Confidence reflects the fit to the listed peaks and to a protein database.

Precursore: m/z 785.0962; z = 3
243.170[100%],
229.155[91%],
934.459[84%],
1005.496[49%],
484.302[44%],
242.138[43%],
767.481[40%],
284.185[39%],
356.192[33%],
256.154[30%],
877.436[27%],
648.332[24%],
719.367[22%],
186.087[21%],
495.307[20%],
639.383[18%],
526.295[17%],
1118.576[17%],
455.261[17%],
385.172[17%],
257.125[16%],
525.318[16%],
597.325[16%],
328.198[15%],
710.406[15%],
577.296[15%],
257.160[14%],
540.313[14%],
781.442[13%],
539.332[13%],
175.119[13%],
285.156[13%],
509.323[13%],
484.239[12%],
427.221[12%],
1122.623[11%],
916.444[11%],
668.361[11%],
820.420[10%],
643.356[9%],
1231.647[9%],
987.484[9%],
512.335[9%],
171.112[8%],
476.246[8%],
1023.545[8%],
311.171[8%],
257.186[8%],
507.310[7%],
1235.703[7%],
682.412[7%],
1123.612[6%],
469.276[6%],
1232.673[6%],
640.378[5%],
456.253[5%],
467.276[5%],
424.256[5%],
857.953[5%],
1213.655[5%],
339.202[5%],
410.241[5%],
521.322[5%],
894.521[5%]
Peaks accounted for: 175.119 y1; 186.087 b3; 257.160 a4; 285.156 b4; 328.198 a5; 356.192 b5; 385.172 internal PTGE; 455.261 b6; 476.246 y4; 484.239 internal PTGEV; 526.295 b7; 577.296 y5; 597.325 internal PTGEVL; 639.383 b8; 648.332 y6; 719.367 y7; 820.420 y8; 857.953 y18^2; 877.436 y9; 916.444 y10-H2O; 934.459 y10; 987.484 y11-H2O; 1005.496 y11; 1023.545 b12; 1118.576 y12; 1122.623 b13; 1213.655 y13-H2O; 1235.703 b14
Proposed sequence: GGAVAVALPTGEVLLAGGTAATTAER - 0.99
Chemical formula: C101H173N29O35
Theoretical neutral mass: 2352.2649 Da
Mass error: +0.8 ppm
Bonds covered: 18 of 25
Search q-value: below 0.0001
Neutral mass: 2352.267 Da
Order not shown by the fragments: G1-A3, P9-E12, T23-E25

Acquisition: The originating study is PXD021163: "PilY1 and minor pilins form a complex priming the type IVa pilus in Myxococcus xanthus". The biological material was derived from Myxococcus xanthus DK 1622. Sample details: strain: DK1622 derivative. The digest was prepared with trypsin. Data were collected on Q Exactive.